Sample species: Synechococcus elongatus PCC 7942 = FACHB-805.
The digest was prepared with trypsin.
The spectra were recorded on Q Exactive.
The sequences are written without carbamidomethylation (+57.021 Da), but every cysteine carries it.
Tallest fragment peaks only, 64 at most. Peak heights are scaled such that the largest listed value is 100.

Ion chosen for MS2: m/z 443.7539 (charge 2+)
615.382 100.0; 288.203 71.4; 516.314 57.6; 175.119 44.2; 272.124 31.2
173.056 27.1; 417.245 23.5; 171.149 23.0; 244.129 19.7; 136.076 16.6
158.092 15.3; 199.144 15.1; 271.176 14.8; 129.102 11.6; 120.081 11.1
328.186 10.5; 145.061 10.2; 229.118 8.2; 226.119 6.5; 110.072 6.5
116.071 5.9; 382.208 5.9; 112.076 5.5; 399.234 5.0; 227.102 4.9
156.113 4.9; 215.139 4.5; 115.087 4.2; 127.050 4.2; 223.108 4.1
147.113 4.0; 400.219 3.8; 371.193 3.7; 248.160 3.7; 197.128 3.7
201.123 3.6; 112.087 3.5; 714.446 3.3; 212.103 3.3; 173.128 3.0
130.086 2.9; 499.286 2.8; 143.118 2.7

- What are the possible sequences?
    DGVVVEIR [high]

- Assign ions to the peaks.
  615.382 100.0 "y5"; 288.203 71.4 "y2"; 516.314 57.6 "y4"; 175.119 44.2 "y1"; 272.124 31.2 "b3"
173.056 27.1 "b2"; 417.245 23.5 "y3"; 171.149 23.0 "internal-VV-CO"; 244.129 19.7 "a3"; 136.076 16.6 "?"
158.092 15.3 "y1-NH3"; 199.144 15.1 "internal-VV"; 271.176 14.8 "y2-NH3"; 129.102 11.6 "?"; 120.081 11.1 "?"
328.186 10.5 "internal-VVE"; 145.061 10.2 "a2"; 229.118 8.2 "internal-VE"; 226.119 6.5 "?"; 110.072 6.5 "?"
116.071 5.9 "?"; 382.208 5.9 "?"; 112.076 5.5 "?"; 399.234 5.0 "y3-H2O"; 227.102 4.9 "?"
156.113 4.9 "?"; 215.139 4.5 "?"; 115.087 4.2 "?"; 127.050 4.2 "?"; 223.108 4.1 "?"
147.113 4.0 "?"; 400.219 3.8 "y3-NH3"; 371.193 3.7 "b4"; 248.160 3.7 "?"; 197.128 3.7 "?"
201.123 3.6 "internal-VE-CO"; 112.087 3.5 "imm R-NH3"; 714.446 3.3 "y6"; 212.103 3.3 "?"; 173.128 3.0 "?"
130.086 2.9 "?"; 499.286 2.8 "y4-NH3"; 143.118 2.7 "?"

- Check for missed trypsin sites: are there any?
  None were missed.

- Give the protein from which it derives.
  YlqD protein (Synpcc7942_0919, Q31PS0), residues 138 to 145 (shared; other genes: 1).

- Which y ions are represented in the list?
  y1, y2, y3, y4, y5 and y6.